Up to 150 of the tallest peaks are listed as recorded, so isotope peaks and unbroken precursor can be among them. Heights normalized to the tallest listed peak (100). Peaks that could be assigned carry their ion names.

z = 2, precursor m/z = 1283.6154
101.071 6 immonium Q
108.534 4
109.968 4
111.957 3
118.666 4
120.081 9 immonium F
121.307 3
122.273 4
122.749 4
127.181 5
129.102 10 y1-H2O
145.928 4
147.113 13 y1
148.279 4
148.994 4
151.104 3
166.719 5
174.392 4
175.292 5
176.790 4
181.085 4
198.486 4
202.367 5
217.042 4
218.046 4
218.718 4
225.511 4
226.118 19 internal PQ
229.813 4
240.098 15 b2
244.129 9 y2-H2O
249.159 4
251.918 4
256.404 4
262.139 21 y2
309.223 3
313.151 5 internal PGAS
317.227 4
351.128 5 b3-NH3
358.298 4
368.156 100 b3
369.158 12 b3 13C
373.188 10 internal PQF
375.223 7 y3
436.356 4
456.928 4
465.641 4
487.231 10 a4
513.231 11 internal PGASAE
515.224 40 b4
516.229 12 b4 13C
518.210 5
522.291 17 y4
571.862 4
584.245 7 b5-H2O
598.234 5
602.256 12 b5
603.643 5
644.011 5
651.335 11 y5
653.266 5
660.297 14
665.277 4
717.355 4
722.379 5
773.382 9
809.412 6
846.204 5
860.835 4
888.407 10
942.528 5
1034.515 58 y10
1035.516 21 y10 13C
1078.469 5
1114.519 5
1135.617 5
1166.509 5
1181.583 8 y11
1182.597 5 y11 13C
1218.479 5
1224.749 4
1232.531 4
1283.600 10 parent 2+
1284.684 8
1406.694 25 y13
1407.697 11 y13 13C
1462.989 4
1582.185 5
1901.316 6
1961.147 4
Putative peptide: (pyro)-QQQFSSLDDKPQFPGASAEFIDK [99%]
Modified residues: cyclisation to pyroglutamate on the N-terminus
Molecular formula: C115H168N28O39
Calculated monoisotopic mass: 2565.2023 Da
Precursor error: +5.4 ppm
Intensity explained: 63%
Neutral mass: 2565.216 Da

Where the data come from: Origin (species): Homo sapiens. Fragment ions were generated by HCD.